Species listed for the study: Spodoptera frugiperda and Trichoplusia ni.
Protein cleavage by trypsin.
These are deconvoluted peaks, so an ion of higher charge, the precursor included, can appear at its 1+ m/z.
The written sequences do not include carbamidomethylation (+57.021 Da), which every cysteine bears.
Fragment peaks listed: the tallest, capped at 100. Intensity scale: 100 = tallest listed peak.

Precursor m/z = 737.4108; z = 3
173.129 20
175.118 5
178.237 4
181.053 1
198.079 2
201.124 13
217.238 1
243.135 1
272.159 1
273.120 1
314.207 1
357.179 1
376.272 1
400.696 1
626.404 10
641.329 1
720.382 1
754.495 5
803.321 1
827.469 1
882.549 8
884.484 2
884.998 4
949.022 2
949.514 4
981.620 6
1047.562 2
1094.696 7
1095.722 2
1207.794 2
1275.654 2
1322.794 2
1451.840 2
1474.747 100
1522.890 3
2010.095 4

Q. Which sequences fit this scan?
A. TVLENMAEDILVQKPLQIR [99%]

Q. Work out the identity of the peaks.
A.
175.118	y1
626.404	y5
754.495	y6
882.549	y7
981.620	y8
1094.696	y9
1207.794	y10
1322.794	y11
1451.840	y12
1522.890	y13
827.469	y14++
884.484	y15++
949.022	y16++
2010.095	y17
201.124	b2
314.207	b3
173.129	a2
243.135	int LE
357.179	int LEN

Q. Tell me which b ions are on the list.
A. b2 and b3.

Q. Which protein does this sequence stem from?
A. Uncharacterized protein LOC113493451 (LOC113493451, A0A7E5VG26, Trichoplusia ni), residues 47 to 65.

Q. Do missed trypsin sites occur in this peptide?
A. There are none.

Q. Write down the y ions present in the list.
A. y1, y5, y6, y7, y8, y9, y10, y11, y12, y13, y14, y15, y16 and y17.